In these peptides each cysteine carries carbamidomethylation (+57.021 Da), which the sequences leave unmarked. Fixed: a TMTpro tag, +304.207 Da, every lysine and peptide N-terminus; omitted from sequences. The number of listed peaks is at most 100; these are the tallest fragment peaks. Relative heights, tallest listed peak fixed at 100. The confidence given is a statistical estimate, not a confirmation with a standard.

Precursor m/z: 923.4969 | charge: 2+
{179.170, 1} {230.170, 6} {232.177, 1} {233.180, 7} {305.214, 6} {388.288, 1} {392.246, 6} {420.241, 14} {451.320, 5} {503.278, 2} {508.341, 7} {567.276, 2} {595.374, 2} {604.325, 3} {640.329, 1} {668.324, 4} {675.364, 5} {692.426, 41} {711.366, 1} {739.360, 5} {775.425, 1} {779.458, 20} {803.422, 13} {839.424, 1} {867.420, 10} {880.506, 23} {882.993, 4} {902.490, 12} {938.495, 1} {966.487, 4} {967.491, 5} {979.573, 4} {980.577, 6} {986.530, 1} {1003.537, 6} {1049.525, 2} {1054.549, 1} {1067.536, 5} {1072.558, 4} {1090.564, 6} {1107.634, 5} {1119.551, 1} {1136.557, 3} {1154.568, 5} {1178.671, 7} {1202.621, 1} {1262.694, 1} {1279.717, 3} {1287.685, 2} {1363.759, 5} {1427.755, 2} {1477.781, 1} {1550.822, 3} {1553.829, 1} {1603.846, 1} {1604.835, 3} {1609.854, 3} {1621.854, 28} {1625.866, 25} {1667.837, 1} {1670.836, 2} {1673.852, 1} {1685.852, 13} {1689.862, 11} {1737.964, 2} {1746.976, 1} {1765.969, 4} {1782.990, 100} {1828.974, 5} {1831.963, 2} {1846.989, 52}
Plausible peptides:
1. DM[+15.9949]TAQVTSPSGK, 99%
Modifications: oxidation on M2 | Precursor mass error: -0.4 ppm | Bonds covered: 11 of 11 | Source protein: Filamin-A isoform X1 (FLNA, A0A9F2N943) | Measured neutral mass: 1844.979 Da
Fragment matches: 451.320 is y1 | 508.341 is y2 | 595.374 is y3 | 692.426 is y4 | 779.458 is y5 | 880.506 is y6 | 979.573 is y7 | 1107.634 is y8 | 1178.671 is y9 | 1279.717 is y10 | 420.241 is b1 | 567.276 is b2 | 668.324 is b3 | 739.360 is b4 | 867.420 is b5 | 966.487 is b6 | 1067.536 is b7 | 1154.568 is b8 | 1262.694 is y10-NH3 | 503.278 is b2-CH4SO | 604.325 is b3-CH4SO | 675.364 is b4-CH4SO | 803.422 is b5-CH4SO | 902.490 is b6-CH4SO | 1003.537 is b7-CH4SO | 1049.525 is b7-H2O | 1090.564 is b8-CH4SO | 1136.557 is b8-H2O | 392.246 is a1 | 640.329 is a3 | 711.366 is a4 | 839.424 is a5 | 938.495 is a6 | 305.214 is whole tag

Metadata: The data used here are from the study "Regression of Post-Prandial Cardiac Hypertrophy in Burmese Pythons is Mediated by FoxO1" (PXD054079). Derived from Python bivittatus. The sample: material: heart ventricle tissue; mixed: pooled feeding timepoints (TMT multiplex). Digestion of the proteins employed trypsin. Spectrometer: Q Exactive HF-X. The software merged each recognised isotope cluster into one peak at charge 1.